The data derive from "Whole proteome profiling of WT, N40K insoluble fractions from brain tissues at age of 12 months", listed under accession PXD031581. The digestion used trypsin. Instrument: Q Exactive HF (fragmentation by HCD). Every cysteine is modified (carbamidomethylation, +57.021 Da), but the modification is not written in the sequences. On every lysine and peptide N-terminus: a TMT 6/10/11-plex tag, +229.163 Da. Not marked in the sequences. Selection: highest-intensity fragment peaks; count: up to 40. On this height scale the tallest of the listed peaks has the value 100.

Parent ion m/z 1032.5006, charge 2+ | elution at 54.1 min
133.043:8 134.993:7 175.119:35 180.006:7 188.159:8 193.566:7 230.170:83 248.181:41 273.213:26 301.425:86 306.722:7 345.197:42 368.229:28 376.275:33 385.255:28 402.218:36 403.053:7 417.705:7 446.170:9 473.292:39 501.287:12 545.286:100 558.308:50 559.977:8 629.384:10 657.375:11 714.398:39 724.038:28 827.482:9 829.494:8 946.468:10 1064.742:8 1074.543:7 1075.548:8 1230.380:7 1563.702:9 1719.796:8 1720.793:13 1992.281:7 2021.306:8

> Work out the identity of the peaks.
175.12 -> y1+ | 385.26 -> y3+ | 545.29 -> y4+ | 1563.70 -> y14+ | 1719.80 -> y16+ | 345.20 -> b1+ | 402.22 -> b2+ | 501.29 -> b3+ | 558.31 -> b4+ | 657.38 -> b5+ | 714.40 -> b6+ | 827.48 -> b7+ | 1074.54 -> b9+ | 368.23 -> y3-NH3+ | 473.29 -> a3+ | 629.38 -> a5+ | 446.17 -> internal-MAQD | 133.04 -> immonium C(cam) | 230.17 -> whole tag | 1075.55 -> b9+ iso1 | 1720.79 -> y16+ iso1

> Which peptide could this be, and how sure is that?
DGVGVGISCMAQDCPLR (0.99)

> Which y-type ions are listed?
y1, y3, y4, y14 and y16.

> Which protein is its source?
E3 ubiquitin-protein ligase ARIH2 (Arih2, Q9Z1K6), residues 174 to 190.